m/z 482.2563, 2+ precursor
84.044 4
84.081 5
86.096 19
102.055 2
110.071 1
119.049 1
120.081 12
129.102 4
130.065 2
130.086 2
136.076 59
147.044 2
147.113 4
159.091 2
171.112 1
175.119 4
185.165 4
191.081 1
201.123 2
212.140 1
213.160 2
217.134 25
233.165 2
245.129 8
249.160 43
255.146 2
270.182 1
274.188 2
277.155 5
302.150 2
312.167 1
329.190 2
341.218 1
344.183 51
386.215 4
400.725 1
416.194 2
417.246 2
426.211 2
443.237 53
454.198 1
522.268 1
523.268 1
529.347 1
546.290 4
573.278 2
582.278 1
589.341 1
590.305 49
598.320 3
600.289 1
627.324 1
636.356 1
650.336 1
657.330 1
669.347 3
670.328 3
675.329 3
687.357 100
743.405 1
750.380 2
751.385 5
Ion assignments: 175.119 y_1 +R; 329.190 y_3 +GP; 386.215 y_4 +G; 443.237 y_5 +G; 590.305 y_6 +F; 687.357 y_7 +P; 344.183 y_7^2; 400.725 y_8^2 +L; 277.155 b_2 +YL; 255.146 y_2-NH3; 312.167 y_3-NH3; 426.211 y_5-NH3; 573.278 y_6-NH3; 670.328 y_7-NH3; 249.160 a_2; 217.134 int(PF-CO); 245.129 int(PF); 302.150 int(PFG); 416.194 int(PFGGG); 86.096 imm(L/I); 120.081 imm(F); 136.076 imm(Y)
Peptide: YLPFGGGPR (99%)
Modified residues: none; Error: +0.7 ppm; Share of listed intensity explained: 85%; Taxon: Pisum sativum; Residues the ladder does not order: G7-P8

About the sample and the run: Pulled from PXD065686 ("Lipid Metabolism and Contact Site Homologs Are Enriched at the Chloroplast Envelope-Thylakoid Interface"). Derived from Lathyrus oleraceus. Sample details: material: chloroplast membrane fraction; extract: sucrose gradient membrane fraction, in-gel tryptic digest. Peptides were produced with trypsin as the protease. Mass spectrometer used: Orbitrap Eclipse.